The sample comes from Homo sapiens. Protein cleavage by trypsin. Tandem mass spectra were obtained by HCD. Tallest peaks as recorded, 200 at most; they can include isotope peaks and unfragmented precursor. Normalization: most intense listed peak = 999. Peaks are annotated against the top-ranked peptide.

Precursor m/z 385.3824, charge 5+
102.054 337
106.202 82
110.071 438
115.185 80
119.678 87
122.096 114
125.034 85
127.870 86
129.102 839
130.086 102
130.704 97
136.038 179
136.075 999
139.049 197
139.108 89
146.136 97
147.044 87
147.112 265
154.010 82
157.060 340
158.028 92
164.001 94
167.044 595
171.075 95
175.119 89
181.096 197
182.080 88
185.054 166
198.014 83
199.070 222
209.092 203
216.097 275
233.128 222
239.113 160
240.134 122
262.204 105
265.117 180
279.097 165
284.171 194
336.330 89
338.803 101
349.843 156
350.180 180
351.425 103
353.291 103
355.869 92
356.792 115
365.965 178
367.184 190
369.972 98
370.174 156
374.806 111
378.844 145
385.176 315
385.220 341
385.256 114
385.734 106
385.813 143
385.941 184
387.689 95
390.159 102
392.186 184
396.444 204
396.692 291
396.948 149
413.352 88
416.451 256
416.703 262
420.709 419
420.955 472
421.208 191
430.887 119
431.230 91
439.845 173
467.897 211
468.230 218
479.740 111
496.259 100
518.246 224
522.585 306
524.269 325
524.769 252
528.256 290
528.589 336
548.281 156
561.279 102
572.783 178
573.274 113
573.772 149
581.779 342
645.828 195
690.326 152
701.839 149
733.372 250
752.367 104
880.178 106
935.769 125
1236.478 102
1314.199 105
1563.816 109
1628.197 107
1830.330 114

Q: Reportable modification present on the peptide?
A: Negative.

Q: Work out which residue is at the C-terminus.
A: It is lysine (K).

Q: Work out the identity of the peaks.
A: y1 +K = 147.112 | y2 +H = 284.171 | y4 +YT = 548.281 | y6 +GQ = 733.372 | y6²⁺ = 367.184 | y7²⁺ +K = 431.230 | y9²⁺ +GE = 524.269 | y9³⁺ = 349.843 | y10²⁺ +D = 581.779 | y11²⁺ +K = 645.828 | y11³⁺ = 430.887 | y13³⁺ +YE = 528.256 | y1-H2O = 129.102 | y1-NH3 = 130.086 | y10-H2O²⁺ = 572.783 | y10-NH3²⁺ = 573.274 | y12-NH3²⁺ = 701.839 | a2 = 216.097 | internal YEK = 421.208 | imm(E) = 102.054 | imm(H) = 110.071 | imm(Y) = 136.075 | y9³⁺ isotope = 350.180 | y9²⁺ isotope = 524.769 | y13³⁺ isotope = 528.589 | y10-NH3²⁺ isotope = 573.772

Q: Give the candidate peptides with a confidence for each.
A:
  NEPYEKDGEKGQYTHK	firm

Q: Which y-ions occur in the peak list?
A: y1, y2, y4, y6, y7, y9, y10, y11 and y13.

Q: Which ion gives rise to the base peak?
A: That peak, m/z 136.075, is imm(Y): the immonium ion of tyrosine.

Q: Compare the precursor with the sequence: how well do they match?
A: m/z calculated: 385.3834. Resulting error: -2.6 ppm.

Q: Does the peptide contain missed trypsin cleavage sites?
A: 2 altogether: after K6 and K10.